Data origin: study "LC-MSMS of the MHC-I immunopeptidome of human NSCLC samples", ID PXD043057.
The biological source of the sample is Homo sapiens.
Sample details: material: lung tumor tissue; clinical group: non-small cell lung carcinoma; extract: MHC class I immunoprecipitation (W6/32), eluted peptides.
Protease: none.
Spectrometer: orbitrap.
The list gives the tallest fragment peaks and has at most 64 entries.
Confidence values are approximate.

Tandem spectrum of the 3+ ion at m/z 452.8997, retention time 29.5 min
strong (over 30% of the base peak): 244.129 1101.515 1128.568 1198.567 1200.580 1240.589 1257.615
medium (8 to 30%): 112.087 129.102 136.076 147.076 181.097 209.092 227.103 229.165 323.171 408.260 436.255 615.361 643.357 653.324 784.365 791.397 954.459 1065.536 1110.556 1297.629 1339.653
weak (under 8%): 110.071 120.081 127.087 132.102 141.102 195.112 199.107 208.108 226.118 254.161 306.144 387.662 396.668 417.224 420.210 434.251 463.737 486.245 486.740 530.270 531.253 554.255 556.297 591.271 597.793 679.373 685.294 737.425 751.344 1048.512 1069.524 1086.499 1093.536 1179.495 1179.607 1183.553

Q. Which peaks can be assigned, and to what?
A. immonium R-NH3 at 112.087 | immonium Y at 136.076 | b2+ at 254.161 | b3+ at 417.224 | b4-NH3+ at 556.297 | y5+ at 653.324 | y6+ at 784.365 | b6+ at 791.397 | b7+ at 954.459 | y8-NH3+ at 1086.499 | b8-NH3+ at 1093.536 | b8+ at 1110.556 | y9-NH3+ at 1183.553 | y9+ at 1200.580

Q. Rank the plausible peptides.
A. RPYRMSYREV, probability 0.99